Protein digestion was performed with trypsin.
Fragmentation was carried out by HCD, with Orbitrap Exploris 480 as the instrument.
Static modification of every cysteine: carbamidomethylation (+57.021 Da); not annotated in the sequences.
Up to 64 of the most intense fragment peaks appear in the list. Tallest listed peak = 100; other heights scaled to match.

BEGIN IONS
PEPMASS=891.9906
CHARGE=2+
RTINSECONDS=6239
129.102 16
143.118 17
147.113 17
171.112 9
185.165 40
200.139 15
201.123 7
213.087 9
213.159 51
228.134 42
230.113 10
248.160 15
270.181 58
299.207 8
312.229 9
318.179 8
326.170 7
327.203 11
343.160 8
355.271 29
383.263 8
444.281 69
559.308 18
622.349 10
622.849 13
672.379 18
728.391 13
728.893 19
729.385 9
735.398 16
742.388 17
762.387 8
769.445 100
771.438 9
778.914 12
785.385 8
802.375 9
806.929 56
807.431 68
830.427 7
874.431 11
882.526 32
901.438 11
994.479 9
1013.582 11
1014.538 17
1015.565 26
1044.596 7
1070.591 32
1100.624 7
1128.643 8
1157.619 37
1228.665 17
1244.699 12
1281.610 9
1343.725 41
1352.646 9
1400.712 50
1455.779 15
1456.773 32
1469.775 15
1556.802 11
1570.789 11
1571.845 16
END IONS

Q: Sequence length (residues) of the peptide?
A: It has 18 residues.

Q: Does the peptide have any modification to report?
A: No, none.

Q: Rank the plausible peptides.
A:
1) VLGIGDASGMLPIDPVTK (prob. 99%)

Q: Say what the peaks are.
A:
m/z 147.113: y1 +K
m/z 248.160: y2 +T
m/z 444.281: y4 +PV
m/z 559.308: y5 +D
m/z 769.445: y7 +PI
m/z 882.526: y8 +L
m/z 1013.582: y9 +M
m/z 1070.591: y10 +G
m/z 1157.619: y11 +S
m/z 1228.665: y12 +A
m/z 1400.712: y14 +GD
m/z 1570.789: y16 +GI
m/z 213.159: b2 +VL
m/z 270.181: b3 +G
m/z 383.263: b4 +I
m/z 901.438: b10
m/z 1014.538: b11 +L
m/z 129.102: y1-H2O
m/z 185.165: a2
m/z 355.271: a4
m/z 143.118: internal LG-CO
m/z 171.112: internal LG
m/z 201.123: internal VT
m/z 213.087: internal DP
m/z 228.134: internal GIG
m/z 326.170: internal PID
m/z 343.160: internal GIGD

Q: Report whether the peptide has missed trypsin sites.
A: No missed cleavages.